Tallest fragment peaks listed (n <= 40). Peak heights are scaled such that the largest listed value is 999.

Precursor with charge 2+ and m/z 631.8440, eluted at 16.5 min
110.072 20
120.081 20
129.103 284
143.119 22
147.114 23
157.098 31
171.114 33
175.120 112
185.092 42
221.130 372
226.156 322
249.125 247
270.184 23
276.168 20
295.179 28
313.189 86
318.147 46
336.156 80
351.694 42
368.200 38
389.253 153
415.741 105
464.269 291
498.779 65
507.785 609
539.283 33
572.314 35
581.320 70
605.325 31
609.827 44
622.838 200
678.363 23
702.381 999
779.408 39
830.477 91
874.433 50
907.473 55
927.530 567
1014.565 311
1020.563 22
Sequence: TFSPKPTDITR (near certain, 99%)
Mods: none | Formula: C56H91N15O18 | Calculated mass: 1261.6667 Da | Bond coverage: 9 of 10 | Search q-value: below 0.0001 | Protein: Large ribosomal subunit protein uL13 (rplM, A0A4P6HM15) | Measured neutral mass: 1261.673 Da | Residues whose order the peaks leave open: T7-D8
Identified fragments: y(1) (175.120), y(2) (276.168), y(3) (389.253), y(5) (605.325), y(6) (702.381), y(6)(2+) (351.694), y(7) (830.477), y(7)(2+) (415.741), y(8) (927.530), y(8)(2+) (464.269), y(9) (1014.565), y(9)(2+) (507.785), y(10)(2+) (581.320), b(2) (249.125), b(3) (336.156), b(8) (874.433), y(9)-18(2+) (498.779), y(10)-18(2+) (572.314), b(3)-18 (318.147), a(2) (221.130), precursor-18(2+) (622.838), SP-28 internal (157.098), SP internal (185.092), PK internal (226.156), SPK-18 internal (295.179), SPK internal (313.189), PKPTD internal (539.283), Imm-F (120.081)

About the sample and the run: The sample: material: cells; genotype: wild type; treatment: electron donor: methanol; dose: 20 mM; medium: sulfate basal medium with cobalt and vitamin B12; time: mid-exponential phase. Proteolysis was carried out with trypsin. Spectra were recorded on Orbitrap Exploris 480 using HCD fragmentation.